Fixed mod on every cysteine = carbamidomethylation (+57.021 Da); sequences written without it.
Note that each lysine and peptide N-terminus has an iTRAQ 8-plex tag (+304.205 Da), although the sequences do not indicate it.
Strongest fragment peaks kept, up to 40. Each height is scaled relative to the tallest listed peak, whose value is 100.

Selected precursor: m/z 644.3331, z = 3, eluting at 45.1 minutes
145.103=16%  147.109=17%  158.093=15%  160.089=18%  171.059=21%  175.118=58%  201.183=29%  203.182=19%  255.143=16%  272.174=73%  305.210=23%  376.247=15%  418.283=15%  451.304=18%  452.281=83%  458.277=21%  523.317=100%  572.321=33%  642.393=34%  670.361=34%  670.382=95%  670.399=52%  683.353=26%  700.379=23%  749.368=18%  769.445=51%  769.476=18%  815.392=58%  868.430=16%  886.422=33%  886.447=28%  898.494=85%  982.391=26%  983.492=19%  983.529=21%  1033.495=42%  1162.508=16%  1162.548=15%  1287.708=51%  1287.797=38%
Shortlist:
1) FAFVEFADQNSVPR (99%)
Modifications: only the fixed ones; Calculated monoisotopic mass: 1929.9892 Da; Mass error: -6.1 ppm; Matched intensity: 64%; Bonds covered: 12 of 13; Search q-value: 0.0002; Taxon: Mus musculus; Neutral mass: 1929.977 Da; Order taken from the database: S11-V12
Annotated peaks:
* 175.12 = y1
* 272.17 = y2
* 458.28 = y4
* 572.32 = y5
* 700.38 = y6
* 815.39 = y7
* 886.45 = y8
* 1033.50 = y9
* 1162.55 = y10
* 452.28 = b1
* 523.32 = b2
* 670.38 = b3
* 769.45 = b4
* 898.49 = b5
* 158.09 = y1-17
* 255.14 = y2-17
* 683.35 = y6-17
* 868.43 = y8-18
* 642.39 = a3
* 305.21 = tag ion

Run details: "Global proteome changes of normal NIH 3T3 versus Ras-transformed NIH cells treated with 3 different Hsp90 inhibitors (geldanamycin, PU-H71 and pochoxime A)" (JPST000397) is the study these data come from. The sample was obtained from Mus musculus. The sample: material: cultured fibroblast cells; time: 24 h treatment; medium: DMEM with 10% fetal bovine serum; mixed in run: normal NIH-3T3 and Ras-transformed NIH-3T3 cells treated with vehicle (DMSO), geldanamycin, PU-H71 or pochoxime A. The proteins had been digested by trypsin. The measurements were made on TripleTOF 5600.